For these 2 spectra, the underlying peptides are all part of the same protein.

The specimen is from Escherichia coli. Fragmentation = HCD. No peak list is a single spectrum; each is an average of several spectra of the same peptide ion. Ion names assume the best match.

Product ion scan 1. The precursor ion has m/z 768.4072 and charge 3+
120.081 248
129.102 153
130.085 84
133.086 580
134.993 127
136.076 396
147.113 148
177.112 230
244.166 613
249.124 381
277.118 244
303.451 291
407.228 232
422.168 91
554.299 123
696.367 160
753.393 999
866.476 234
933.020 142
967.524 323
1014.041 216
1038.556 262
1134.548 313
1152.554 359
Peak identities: 147.11 = y1, 244.17 = y2, 407.23 = y3, 554.30 = y4, 696.37 = y6, 753.39 = y7, 866.48 = y8, 967.52 = y9, 1038.56 = y10, 1014.04 = y19(2+), 277.12 = b2, 1152.55 = b10, 129.10 = y1-18, 130.09 = y1-17, 422.17 = b3-18, 1134.55 = b10-18, 249.12 = a2, 120.08 = F immonium, 136.08 = Y immonium
Possible peptides:
1. EFYVGRLTEGIATLGAAFYPK (confident)

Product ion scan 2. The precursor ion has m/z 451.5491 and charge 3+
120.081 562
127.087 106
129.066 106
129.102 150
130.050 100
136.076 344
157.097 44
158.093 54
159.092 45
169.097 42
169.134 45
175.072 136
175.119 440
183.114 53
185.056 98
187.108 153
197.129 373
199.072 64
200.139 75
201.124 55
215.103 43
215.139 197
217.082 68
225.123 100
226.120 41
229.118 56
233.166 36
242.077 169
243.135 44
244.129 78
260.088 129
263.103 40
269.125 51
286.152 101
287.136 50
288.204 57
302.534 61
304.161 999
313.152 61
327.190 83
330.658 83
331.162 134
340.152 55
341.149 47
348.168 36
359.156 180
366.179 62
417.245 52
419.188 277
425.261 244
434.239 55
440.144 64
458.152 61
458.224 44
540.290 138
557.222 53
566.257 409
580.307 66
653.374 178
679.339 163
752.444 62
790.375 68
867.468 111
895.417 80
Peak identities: 175.12 = y1, 304.16 = y2, 419.19 = y3, 566.26 = y4, 679.34 = y5, 895.42 = y7, 260.09 = b3, 359.16 = b4, 458.22 = b5, 158.09 = y1-17, 286.15 = y2-18, 287.14 = y2-17, 790.38 = y6-18, 185.06 = b2-18, 242.08 = b3-18, 341.15 = b4-18, 175.07 = a2, 331.16 = a4, 129.10 = internal GV-28, 157.10 = internal GV, 169.10 = internal VS-18, 187.11 = internal VS, 199.07 = internal SE-18, 215.14 = internal EL-28, 217.08 = internal SE, 225.12 = internal EL-18, 226.12 = internal SGV-18, 243.14 = internal EL, 244.13 = internal SGV, 263.10 = internal FD, 120.08 = F immonium
Possible peptides:
1. DSGVVSELFDER (confident)

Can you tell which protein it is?
Phosphoenolpyruvate synthase (ppsA, P23538).

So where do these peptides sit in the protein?
EFYVGRLTEGIATLGAAFYPK (553-573), DSGVVSELFDER (715-726).

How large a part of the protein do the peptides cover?
33 of 792 residues; coverage 4%.